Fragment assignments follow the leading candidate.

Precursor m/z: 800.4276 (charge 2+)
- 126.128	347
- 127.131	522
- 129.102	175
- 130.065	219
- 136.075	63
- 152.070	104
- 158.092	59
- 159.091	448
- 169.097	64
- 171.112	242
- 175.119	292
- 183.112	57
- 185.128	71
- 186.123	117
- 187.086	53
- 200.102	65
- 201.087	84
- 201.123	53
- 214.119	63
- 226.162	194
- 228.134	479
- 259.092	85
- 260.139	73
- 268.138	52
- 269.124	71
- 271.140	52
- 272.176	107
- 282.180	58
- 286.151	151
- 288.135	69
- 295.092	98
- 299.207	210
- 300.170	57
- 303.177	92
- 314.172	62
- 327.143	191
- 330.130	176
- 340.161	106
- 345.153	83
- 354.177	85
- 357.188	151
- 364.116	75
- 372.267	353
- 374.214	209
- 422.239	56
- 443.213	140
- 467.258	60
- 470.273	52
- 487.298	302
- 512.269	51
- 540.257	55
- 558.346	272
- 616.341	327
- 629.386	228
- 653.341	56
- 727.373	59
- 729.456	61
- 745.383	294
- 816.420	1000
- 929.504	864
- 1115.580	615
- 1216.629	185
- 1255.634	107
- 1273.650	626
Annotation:
* 175.119 = y1 +R
* 303.177 = y2 +Q
* 374.214 = y3 +A
* 487.298 = y4 +I
* 616.341 = y5 +E
* 745.383 = y6 +E
* 816.420 = y7 +A
* 929.504 = y8 +L
* 1115.580 = y9 +W
* 1216.629 = y10 +T
* 1273.650 = y11 +G
* 171.112 = b2 +LG
* 228.134 = b3 +G
* 158.092 = y1-NH3
* 286.151 = y2-NH3
* 357.188 = y3-NH3
* 470.273 = y4-NH3
* 727.373 = y6-H2O
* 1255.634 = y11-H2O
* 467.258 = b6-H2O
* 653.341 = b7-H2O
* 185.128 = int. LA
* 200.102 = int. AQ
* 201.087 = int. AE
* 214.119 = int. GGV
* 259.092 = int. EE
* 260.139 = int. TW-CO
* 271.140 = int. GGVG
* 272.176 = int. WL-CO
* 288.135 = int. TW
* 300.170 = int. WL
* 314.172 = int. LAE
* 327.143 = int. GTW-H2O
* 330.130 = int. AEE
* 345.153 = int. GTW
* 443.213 = int. LAEE
* 159.091 = immonium W
Call: LGGVGTWLAEEIAQR
Probability correct: 0.99
Modified residues: none; Calculated mass: 1598.8417 Da; Share of listed intensity explained: 68%; Bonds covered: 13 of 14; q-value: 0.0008; Stretches of unproven order: L1-G2

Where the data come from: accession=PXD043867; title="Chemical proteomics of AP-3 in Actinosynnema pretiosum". The sample under study is from Actinosynnema pretiosum. The digestion used trypsin. Fragmentation by HCD; spectra measured on Orbitrap Fusion Lumos.